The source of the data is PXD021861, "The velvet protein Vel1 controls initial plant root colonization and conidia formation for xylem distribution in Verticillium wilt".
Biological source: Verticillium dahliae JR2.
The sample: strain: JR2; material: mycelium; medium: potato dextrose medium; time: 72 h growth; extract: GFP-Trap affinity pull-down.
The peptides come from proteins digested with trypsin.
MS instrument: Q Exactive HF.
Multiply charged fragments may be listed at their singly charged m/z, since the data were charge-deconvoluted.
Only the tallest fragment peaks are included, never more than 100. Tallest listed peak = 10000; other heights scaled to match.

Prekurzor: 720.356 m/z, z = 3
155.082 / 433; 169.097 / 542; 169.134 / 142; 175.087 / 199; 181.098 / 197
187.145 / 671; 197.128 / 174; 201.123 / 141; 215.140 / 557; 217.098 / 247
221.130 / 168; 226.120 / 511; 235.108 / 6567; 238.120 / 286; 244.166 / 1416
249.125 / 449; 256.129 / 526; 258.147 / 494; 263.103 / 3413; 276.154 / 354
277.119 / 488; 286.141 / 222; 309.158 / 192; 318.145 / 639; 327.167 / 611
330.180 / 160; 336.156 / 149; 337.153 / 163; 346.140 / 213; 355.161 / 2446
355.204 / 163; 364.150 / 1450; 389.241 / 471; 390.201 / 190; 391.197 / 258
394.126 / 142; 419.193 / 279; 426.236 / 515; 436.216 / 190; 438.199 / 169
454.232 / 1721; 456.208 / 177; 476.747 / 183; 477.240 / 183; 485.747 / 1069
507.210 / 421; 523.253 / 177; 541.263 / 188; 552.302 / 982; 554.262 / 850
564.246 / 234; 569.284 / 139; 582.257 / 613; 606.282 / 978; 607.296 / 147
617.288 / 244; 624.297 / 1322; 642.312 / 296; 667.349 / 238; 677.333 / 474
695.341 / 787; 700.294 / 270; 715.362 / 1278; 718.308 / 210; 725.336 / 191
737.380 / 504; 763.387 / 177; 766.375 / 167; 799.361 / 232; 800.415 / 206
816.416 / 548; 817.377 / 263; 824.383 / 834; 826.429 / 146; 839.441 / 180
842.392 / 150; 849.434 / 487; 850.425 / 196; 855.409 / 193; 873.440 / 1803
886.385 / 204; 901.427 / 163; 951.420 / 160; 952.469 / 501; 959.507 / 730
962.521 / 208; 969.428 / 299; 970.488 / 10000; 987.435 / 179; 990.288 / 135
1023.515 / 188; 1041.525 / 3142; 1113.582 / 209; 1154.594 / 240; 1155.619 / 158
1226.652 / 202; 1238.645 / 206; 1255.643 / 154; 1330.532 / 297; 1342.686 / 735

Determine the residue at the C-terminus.
Lysine (K).

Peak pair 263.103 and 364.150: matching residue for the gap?
The gap amounts to 101.047; the matching residue is threonine (T) at residue mass 101.048.

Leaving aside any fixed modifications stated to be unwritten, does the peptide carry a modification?
Negative.

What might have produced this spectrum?
DFTPAGEVSTIAPGTYYLEK
How sure: secure
Alternatives: none

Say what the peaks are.
y2 (276.154) | y3 (389.241) | y4 (552.302) | y5 (715.362) | y6 (816.416) | y7 (873.440) | y8 (970.488) | y8^2 (485.747) | y9 (1041.525) | y10 (1154.594) | y11 (1255.643) | y12 (1342.686) | b2 (263.103) | b3 (364.150) | b7 (718.308) | b8 (817.377) | y2-H2O (258.147) | y7-H2O (855.409) | y8-H2O (952.469) | y8-H2O^2 (476.747) | y8-NH3^2 (477.240) | y9-H2O (1023.515) | y10-NH3^2 (569.284) | y11-NH3 (1238.645) | b3-H2O (346.140) | b7-H2O (700.294) | b8-H2O (799.361) | b9-H2O (886.385) | b10-H2O (987.435) | a2 (235.108) | a3 (336.156) | internal PG (155.082) | internal PA (169.097) | internal TI-CO (187.145) | internal TI-H2O (197.128) | internal TI (215.140) | internal FT-CO (221.130) | internal PAG (226.120) | internal PGT-H2O (238.120) | internal FT (249.125) | internal PGT (256.129) | internal GEV (286.141) | internal TPAG (327.167) | internal PAGE (355.161) | internal PGTY (419.193) | internal PAGEV (454.232) | internal TYYL (541.263) | internal PGTYY (582.257) | internal PGTYYL (695.341)

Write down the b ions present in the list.
b2, b3, b7 and b8.

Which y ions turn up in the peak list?
y2, y3, y4, y5, y6, y7, y8, y9, y10, y11 and y12.